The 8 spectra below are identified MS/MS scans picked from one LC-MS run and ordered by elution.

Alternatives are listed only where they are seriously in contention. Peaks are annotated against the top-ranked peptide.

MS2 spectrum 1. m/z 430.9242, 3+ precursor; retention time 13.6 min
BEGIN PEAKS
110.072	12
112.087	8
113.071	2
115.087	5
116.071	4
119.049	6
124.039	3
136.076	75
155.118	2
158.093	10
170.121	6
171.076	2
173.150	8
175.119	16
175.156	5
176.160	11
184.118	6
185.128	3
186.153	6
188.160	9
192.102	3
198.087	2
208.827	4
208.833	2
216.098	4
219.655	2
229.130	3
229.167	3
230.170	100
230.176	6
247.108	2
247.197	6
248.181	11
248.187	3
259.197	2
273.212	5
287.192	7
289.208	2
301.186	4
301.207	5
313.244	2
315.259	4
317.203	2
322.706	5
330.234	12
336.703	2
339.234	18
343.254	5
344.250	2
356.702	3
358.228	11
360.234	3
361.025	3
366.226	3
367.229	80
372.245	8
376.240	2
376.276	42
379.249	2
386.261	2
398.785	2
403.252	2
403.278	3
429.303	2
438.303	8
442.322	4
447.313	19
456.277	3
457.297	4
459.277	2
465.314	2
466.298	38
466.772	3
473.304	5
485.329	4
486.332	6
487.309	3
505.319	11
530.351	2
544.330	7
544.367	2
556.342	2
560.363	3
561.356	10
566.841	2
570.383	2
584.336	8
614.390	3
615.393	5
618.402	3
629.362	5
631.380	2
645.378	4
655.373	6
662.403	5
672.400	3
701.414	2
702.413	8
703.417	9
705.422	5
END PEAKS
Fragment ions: y1 at 376.28, y2 at 447.31, y3 at 561.36, y4 at 662.40, b1 at 367.23, b1++ at 184.12, b2 at 466.30, b3 at 629.36, y2-H2O at 429.30, y3-NH3 at 544.33, y4-NH3 at 645.38, b4-H2O++ at 356.70, a1 at 339.23, a2 at 438.30, TN-H2O internal at 198.09, TN internal at 216.10, immonium H at 110.07, immonium Y at 136.08, whole tag at 230.17
Interpretation: [TMT6plex]-HVYTNAK[TMT6plex] - 95%
Matched intensity: 55%
Measured neutral mass: 1289.751 Da

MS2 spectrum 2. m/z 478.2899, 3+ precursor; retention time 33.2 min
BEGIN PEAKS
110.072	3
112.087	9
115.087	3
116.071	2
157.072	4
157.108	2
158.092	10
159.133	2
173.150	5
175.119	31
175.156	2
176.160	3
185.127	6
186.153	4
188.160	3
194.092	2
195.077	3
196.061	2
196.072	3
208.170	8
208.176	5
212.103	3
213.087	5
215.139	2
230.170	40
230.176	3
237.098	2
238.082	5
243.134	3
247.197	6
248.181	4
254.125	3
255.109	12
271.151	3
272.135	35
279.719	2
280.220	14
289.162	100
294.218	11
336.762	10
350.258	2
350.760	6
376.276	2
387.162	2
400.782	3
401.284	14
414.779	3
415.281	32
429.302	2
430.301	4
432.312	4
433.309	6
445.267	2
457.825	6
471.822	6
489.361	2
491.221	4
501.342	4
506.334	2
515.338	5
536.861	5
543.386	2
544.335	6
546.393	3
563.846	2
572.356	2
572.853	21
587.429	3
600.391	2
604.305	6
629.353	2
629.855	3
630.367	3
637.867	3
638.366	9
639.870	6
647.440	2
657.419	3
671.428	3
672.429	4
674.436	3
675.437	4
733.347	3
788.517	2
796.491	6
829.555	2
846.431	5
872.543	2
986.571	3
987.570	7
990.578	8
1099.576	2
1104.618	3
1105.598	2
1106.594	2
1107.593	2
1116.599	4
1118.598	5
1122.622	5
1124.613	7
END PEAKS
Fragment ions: y1 at 175.12, y2 at 289.16, y4 at 491.22, y5 at 604.31, y6 at 733.35, y7 at 846.43, b1 at 587.43, b1++ at 294.22, b2++ at 350.76, b3 at 829.56, b3++ at 415.28, b4++ at 471.82, b5++ at 515.34, b6++ at 572.85, y1-H2O at 157.11, y1-NH3 at 158.09, y2-H2O at 271.15, y2-NH3 at 272.14, y3-NH3 at 387.16, b5-H2O++ at 506.33, b6-H2O++ at 563.85, LE-CO internal at 215.14, LE internal at 243.13, immonium R-NH3 at 112.09, whole tag at 230.17
Interpretation: [TMT6plex]-K[TMT6plex]LELSDNR - 99%
Matched intensity: 53%
Measured neutral mass: 1431.848 Da

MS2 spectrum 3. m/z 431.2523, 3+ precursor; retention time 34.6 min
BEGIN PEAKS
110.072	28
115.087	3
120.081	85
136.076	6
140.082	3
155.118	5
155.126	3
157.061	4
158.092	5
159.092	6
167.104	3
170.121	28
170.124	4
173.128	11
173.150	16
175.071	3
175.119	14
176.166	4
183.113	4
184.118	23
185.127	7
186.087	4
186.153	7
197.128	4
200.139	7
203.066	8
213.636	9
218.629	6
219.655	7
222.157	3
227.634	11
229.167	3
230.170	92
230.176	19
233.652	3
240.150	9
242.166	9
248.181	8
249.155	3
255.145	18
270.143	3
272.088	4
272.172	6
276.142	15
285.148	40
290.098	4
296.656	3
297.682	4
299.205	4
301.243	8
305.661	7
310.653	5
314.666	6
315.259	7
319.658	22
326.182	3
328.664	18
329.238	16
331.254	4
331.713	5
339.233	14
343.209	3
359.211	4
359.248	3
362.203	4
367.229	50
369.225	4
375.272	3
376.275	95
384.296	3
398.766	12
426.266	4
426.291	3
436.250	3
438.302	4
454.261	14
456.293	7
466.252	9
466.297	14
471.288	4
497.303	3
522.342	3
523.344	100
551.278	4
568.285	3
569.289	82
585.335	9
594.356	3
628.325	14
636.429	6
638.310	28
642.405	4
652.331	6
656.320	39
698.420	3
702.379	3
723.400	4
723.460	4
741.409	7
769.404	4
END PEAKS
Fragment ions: y1 at 376.28, y2 at 523.34, y3 at 636.43, y4 at 723.46, b1 at 367.23, b1++ at 184.12, b2 at 454.26, b2++ at 227.63, b3 at 569.29, b3++ at 285.15, b4 at 656.32, b4++ at 328.66, b5 at 769.40, y1-NH3 at 359.25, b2-H2O at 436.25, b2-H2O++ at 218.63, b3-H2O at 551.28, b3-H2O++ at 276.14, b4-H2O at 638.31, b4-H2O++ at 319.66, a1 at 339.23, a2 at 426.27, a4 at 628.33, a5 at 741.41, SD-CO internal at 175.07, SD internal at 203.07, SDS-H2O internal at 272.09, SDS internal at 290.10, immonium H at 110.07, immonium F at 120.08, whole tag at 230.17
Interpretation: [TMT6plex]-HSDSLFK[TMT6plex] - 99%
Matched intensity: 66%
Measured neutral mass: 1290.735 Da

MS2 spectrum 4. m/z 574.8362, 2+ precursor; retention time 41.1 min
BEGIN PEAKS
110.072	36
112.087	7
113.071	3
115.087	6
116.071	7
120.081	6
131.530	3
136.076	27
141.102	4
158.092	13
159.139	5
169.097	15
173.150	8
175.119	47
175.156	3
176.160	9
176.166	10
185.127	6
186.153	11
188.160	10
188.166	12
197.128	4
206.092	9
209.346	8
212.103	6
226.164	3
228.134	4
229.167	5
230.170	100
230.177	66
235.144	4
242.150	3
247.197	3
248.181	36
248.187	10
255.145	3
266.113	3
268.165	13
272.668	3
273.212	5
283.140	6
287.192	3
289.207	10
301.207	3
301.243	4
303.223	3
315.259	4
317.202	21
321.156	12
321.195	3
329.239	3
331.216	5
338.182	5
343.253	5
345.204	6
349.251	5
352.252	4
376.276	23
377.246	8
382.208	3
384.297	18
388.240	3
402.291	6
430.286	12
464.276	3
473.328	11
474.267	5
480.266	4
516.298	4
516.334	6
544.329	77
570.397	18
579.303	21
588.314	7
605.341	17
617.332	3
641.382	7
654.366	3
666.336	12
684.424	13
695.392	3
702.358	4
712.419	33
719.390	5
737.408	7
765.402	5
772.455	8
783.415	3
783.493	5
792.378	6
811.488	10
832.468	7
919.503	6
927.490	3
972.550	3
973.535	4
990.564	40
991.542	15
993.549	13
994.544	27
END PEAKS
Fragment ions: y1 at 175.12, y2 at 338.18, y5 at 605.34, y6 at 719.39, y7 at 832.47, b1 at 317.20, b2 at 430.29, b3 at 544.33, b4 at 641.38, b5 at 712.42, b6 at 811.49, y1-NH3 at 158.09, y2-NH3 at 321.16, y5-NH3 at 588.31, y6-NH3 at 702.36, b5-NH3 at 695.39, a1 at 289.21, a2 at 402.29, a3 at 516.33, a5 at 684.42, a6 at 783.49, PAV internal at 268.17, NPA internal at 283.14, NPAV internal at 382.21, immonium R-NH3 at 112.09, immonium Y at 136.08, whole tag at 230.17
Interpretation: [TMT6plex]-SLNPAVYR - 99%
Matched intensity: 42%
Measured neutral mass: 1147.658 Da

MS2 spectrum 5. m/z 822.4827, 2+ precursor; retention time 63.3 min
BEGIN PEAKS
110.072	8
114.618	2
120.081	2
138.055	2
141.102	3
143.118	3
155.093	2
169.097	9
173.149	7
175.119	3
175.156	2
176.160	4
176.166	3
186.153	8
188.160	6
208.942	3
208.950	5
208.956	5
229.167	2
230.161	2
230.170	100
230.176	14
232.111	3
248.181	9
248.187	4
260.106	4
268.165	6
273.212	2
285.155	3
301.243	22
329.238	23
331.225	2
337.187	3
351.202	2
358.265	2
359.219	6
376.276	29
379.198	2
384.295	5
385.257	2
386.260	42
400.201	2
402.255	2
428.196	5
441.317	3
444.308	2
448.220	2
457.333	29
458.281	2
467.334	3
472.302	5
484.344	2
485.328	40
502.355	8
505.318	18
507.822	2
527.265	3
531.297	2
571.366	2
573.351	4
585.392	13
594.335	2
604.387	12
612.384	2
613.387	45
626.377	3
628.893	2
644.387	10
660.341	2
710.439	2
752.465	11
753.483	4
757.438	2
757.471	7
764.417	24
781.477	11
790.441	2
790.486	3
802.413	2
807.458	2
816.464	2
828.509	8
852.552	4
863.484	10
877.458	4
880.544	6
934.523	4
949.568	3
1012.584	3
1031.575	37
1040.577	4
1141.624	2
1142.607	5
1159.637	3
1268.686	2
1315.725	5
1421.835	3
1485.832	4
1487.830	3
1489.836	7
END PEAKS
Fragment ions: y1 at 376.28, y2 at 505.32, y3 at 604.39, y4 at 764.42, y5 at 863.48, y6 at 934.52, y7 at 1031.58, y8 at 1159.64, y10 at 1315.73, b1 at 329.24, b2 at 386.26, b3 at 485.33, b4 at 613.39, b5 at 710.44, b6 at 781.48, b7 at 880.54, b8 at 1040.58, b10 at 1268.69, y8-H2O at 1141.62, y8-NH3 at 1142.61, a1 at 301.24, a2 at 358.27, a3 at 457.33, a4 at 585.39, a6 at 753.48, a7 at 852.55, a8 at 1012.58, PA-CO internal at 141.10, PA internal at 169.10, VC[Carbamidomethyl]-CO internal at 232.11, VC[Carbamidomethyl] internal at 260.11, PAV internal at 268.17, GVQ internal at 285.16, PAVC[Carbamidomethyl] internal at 428.20, PAVC[Carbamidomethyl]V internal at 527.27, whole tag at 230.17
Interpretation: [TMT6plex]-VGVQPAVC[Carbamidomethyl]VEK[TMT6plex] - 99%
Matched intensity: 69%
Measured neutral mass: 1642.951 Da

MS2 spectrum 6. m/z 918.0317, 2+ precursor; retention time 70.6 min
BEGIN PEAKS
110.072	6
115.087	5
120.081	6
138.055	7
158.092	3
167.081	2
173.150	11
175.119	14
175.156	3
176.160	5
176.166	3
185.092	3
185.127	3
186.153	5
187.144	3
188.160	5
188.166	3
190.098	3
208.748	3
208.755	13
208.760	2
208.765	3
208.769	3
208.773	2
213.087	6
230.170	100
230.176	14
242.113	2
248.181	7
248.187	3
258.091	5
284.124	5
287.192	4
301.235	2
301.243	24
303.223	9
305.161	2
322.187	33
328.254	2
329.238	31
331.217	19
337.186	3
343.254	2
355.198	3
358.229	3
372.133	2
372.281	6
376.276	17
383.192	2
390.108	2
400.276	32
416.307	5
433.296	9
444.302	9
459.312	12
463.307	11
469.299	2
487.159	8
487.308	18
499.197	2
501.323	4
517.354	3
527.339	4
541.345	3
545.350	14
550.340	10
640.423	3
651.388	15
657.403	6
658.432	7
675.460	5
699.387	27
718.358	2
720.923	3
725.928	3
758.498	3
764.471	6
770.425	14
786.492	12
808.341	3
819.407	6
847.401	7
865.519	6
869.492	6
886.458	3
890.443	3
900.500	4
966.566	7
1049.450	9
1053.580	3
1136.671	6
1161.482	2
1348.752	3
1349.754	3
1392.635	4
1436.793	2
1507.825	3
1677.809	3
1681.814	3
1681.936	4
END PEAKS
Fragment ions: y1 at 376.28, y2 at 463.31, y3 at 550.34, y4 at 651.39, y5 at 764.47, y6 at 865.52, y7 at 966.57, y9 at 1136.67, y11 at 1348.75, b1 at 329.24, b2 at 400.28, b3 at 487.31, b5 at 699.39, b6 at 770.43, b7 at 869.49, b3-H2O at 469.30, b9-H2O at 1053.58, a1 at 301.24, a2 at 372.28, a3 at 459.31, PDA internal at 284.12, PDAV internal at 383.19, whole tag at 230.17, y11 13C at 1349.75
Interpretation: [TMT6plex]-VASPDAVTTITSSK[TMT6plex] - 99%
Matched intensity: 47%
Measured neutral mass: 1834.049 Da
Probable co-eluting peptide: [TMT6plex]-TITLQPGSPC[Carbamidomethyl]NDFR, charge 2, m/z 917.97; its peaks: y1 at 175.12, y2 at 322.19, b2 at 444.30, b3 at 545.35, b4 at 658.43, b5 at 786.49, y6 at 808.34, y9 at 1049.45

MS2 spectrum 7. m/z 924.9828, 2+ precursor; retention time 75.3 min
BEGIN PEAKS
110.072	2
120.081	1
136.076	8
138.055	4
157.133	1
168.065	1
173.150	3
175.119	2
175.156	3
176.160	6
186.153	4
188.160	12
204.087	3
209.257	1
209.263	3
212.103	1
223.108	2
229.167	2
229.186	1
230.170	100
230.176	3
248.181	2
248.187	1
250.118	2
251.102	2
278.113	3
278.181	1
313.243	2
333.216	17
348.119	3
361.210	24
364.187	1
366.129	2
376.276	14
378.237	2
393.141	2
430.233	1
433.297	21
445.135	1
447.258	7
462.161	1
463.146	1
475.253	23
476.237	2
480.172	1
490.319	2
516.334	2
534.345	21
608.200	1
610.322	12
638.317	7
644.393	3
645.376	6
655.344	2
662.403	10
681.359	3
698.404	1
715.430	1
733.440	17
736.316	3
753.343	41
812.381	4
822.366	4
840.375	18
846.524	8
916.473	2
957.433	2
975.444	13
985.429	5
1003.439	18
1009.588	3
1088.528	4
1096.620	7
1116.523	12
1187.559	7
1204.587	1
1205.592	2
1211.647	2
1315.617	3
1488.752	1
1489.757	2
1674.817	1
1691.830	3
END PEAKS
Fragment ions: y1 at 376.28, y2 at 433.30, y3 at 534.35, y4 at 662.40, y5 at 733.44, y6 at 846.52, y7 at 1009.59, y8 at 1096.62, y9 at 1211.65, y11 at 1488.75, b1 at 361.21, b2 at 475.25, b3 at 638.32, b4 at 753.34, b5 at 840.38, b6 at 1003.44, b7 at 1116.52, b8 at 1187.56, b9 at 1315.62, y3-H2O at 516.33, y4-H2O at 644.39, y4-NH3 at 645.38, y5-H2O at 715.43, b4-NH3 at 736.32, b5-H2O at 822.37, b6-H2O at 985.43, a1 at 333.22, a2 at 447.26, a3 at 610.32, a5 at 812.38, a6 at 975.44, a7 at 1088.53, precursor-NH3++ at 916.47, SY-CO internal at 223.11, NY-CO internal at 250.12, SY internal at 251.10, NY internal at 278.11, YDS-H2O internal at 348.12, SYL internal at 364.19, YDS internal at 366.13, NYD internal at 393.14, NYDS internal at 480.17, immonium Y at 136.08, whole tag at 230.17, y11 13C at 1489.76
Interpretation: [TMT6plex]-MNYDSYLAQTGK[TMT6plex] - 99%
Matched intensity: 84%
Measured neutral mass: 1847.951 Da

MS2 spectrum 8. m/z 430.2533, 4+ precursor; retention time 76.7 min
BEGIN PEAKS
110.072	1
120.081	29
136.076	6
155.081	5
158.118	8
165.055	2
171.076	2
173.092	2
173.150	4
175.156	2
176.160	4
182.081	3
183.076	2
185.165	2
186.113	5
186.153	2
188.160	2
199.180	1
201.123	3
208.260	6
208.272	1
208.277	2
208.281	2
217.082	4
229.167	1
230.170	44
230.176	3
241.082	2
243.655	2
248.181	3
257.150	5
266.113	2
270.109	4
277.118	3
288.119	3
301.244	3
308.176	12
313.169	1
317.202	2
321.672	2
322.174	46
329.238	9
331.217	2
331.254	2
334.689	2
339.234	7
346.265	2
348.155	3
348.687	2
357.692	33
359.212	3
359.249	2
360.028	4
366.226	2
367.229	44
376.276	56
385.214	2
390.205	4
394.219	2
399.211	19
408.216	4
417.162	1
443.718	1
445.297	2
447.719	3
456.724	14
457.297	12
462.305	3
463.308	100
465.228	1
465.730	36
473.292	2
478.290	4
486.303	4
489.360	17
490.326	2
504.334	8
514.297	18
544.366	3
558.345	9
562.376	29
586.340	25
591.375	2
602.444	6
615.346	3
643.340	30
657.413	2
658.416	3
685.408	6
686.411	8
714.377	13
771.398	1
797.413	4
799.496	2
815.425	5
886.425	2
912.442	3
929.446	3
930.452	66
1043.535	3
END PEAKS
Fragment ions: y1 at 376.28, y2 at 463.31, y3 at 562.38, b1 at 367.23, b2 at 514.30, b3 at 643.34, b3++ at 322.17, b4 at 714.38, b4++ at 357.69, b5 at 815.43, b5++ at 408.22, b6 at 930.45, b6++ at 465.73, b7 at 1043.54, y1-NH3 at 359.25, y2-H2O at 445.30, y3-H2O at 544.37, b3-H2O++ at 313.17, b4-H2O++ at 348.69, b5-H2O at 797.41, b5-H2O++ at 399.21, b6-H2O at 912.44, b6-H2O++ at 456.72, a1 at 339.23, a2 at 486.30, a3 at 615.35, AT-H2O internal at 155.08, AT internal at 173.09, TD internal at 217.08, ATD-H2O internal at 270.11, FE internal at 277.12, ATD internal at 288.12, FEA internal at 348.16, EATD internal at 417.16, immonium H at 110.07, immonium F at 120.08, whole tag at 230.17
Interpretation: [TMT6plex]-HFEATDILVSK[TMT6plex] - 99%
Matched intensity: 72%
Measured neutral mass: 1716.984 Da

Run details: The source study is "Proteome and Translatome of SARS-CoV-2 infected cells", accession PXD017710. The sample material stems from Homo sapiens. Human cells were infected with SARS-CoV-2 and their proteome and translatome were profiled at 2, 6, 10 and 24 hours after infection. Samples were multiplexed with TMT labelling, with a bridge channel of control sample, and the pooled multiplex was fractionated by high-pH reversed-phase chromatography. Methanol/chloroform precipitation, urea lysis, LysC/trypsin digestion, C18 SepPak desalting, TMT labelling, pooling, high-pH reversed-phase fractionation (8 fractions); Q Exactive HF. The sample: run type: fraction series; material: cells; fraction: 5. Proteolysis was carried out with trypsin. The spectra come from Q Exactive HF, and fragmentation was by HCD.